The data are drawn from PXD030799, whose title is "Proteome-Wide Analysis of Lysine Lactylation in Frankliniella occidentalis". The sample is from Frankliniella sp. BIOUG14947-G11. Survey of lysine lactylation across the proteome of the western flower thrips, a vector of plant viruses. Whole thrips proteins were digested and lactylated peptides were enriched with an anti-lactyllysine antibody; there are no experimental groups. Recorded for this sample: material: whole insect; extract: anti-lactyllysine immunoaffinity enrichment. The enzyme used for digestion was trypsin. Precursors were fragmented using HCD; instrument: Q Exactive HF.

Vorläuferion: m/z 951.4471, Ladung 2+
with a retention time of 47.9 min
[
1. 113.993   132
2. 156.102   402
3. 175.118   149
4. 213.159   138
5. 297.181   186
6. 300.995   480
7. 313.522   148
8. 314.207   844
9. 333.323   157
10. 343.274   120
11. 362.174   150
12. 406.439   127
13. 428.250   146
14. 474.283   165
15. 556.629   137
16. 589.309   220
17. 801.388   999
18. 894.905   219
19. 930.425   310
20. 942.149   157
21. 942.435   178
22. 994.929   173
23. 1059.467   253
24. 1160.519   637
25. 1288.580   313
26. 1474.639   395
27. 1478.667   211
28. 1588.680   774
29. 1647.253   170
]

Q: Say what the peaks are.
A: 175.118 y1 +R; 474.283 y3 +WL; 589.309 y4 +D; 801.388 y6 +PD; 930.425 y7 +E; 1059.467 y8 +E; 1160.519 y9 +T; 1288.580 y10 +Q; 1474.639 y12 +GE; 1588.680 y13 +N; 894.905 y14²⁺ +K[Lactyl]; 314.207 b2 +IK[Lactyl]; 428.250 b3 +N; 297.181 b2-NH3; 942.435 prec-H2O²⁺

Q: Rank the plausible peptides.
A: IK[Lactyl]NGEQTEEPDDWLR, good

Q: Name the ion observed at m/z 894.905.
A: The peak at m/z 894.905 comes from y14²⁺, that is, the last 14 residues (KNGEQTEEPDDWLR), charge 2+.

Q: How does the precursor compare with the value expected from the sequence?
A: That is an error of -0.3 ppm, since the calculated m/z is 951.4474.

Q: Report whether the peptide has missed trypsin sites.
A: There are none.